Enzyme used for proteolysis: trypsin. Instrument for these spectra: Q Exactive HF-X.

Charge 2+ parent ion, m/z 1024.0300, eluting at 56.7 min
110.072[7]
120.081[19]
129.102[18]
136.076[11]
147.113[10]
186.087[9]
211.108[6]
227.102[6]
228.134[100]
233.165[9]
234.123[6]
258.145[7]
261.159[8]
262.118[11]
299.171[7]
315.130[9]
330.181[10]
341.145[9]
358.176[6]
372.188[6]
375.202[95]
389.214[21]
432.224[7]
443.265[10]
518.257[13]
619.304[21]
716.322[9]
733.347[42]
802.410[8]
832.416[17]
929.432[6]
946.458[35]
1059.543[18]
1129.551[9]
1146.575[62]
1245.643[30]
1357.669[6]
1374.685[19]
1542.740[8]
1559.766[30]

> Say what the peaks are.
y1+ +K (147.11), y3+ +NQ (389.21), y4+ +E (518.26), y5+ +T (619.30), y6+ +N (733.35), y7+ +V (832.42), y8+ +N (946.46), y9+ +L (1059.54), y10+ +S (1146.58), y11+ +V (1245.64), y12+ +E (1374.69), y14+ +GQ (1559.77), b2+ +IN (228.13), b3+ +F (375.20), b7+ (802.41), y1-H2O+ (129.10), y2-NH3+ (258.15), y3-NH3+ (372.19), y6-NH3+ (716.32), y8-NH3+ (929.43), y10-NH3+ (1129.55), y12-NH3+ (1357.67), y14-NH3+ (1542.74), b2-NH3+ (211.11), b3-NH3+ (358.18), internal-GQ (186.09), internal-FL-CO (233.17), internal-NF-CO (234.12), internal-FL (261.16), internal-NF (262.12), internal-LGQ (299.17), internal-GQE (315.13), internal-NFLG (432.22), immonium F (120.08)

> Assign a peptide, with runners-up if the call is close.
1) INFLGQEVSLNVNTENQK: 99%

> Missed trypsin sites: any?
Missed cleavages: none.

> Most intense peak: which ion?
Ion: b2+. m/z: 228.134. Corresponds to the first 2 residues (IN), charge 1+.

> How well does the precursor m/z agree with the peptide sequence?
Since the calculated m/z is 1024.0264, the error works out to +3.5 ppm.

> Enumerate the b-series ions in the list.
b2, b3 and b7.